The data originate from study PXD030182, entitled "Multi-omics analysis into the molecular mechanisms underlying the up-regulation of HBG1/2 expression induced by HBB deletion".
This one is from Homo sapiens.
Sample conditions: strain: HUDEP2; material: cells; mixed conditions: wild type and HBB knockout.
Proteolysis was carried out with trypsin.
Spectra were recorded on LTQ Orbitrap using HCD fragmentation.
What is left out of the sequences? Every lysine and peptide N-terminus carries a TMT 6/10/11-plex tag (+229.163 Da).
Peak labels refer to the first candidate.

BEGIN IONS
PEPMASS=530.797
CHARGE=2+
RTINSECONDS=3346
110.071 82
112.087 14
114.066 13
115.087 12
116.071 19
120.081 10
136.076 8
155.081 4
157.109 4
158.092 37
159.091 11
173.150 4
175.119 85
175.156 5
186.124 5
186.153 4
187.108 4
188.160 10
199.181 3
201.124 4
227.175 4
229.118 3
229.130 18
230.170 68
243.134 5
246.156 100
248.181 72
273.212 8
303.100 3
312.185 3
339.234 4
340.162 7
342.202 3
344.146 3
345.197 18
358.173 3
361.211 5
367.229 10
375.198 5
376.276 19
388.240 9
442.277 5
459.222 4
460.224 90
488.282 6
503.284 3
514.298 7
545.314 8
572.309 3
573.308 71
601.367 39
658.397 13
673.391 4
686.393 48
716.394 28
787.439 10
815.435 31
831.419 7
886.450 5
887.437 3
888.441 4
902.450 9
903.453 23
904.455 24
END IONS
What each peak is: y1 175.119, y2 246.156, y3 375.198, y4 488.282, y5 601.367, y6 716.394, b1 345.197, b2 460.224, b3 573.308, b4 686.393, b5 815.435, y1-H2O 157.109, y1-NH3 158.092, y2-NH3 229.130, y3-NH3 358.173, a3 545.314, a4 658.397, a5 787.439, int. LL-CO 199.181, int. DL-CO 201.124, int. LL 227.175, int. DL 229.118, int. LE 243.134, int. DLL 342.202, imm R-NH3 112.087, intact tag 230.170
Peptide: DDLLEAR
Reliability: high, 99%
Formula: C42[13C]4H78N11[15N]O16 | Calculated mass: 1059.5763 Da | Explained intensity: 62% | Cleavages seen: 6 of 6 | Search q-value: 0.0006 | Protein match: Rho GTPase-activating protein 45 (ARHGAP45, Q92619) | Position in protein: 140-146 | Species: Homo sapiens | Measured neutral mass: 1059.579 Da | Residues the ladder does not order: none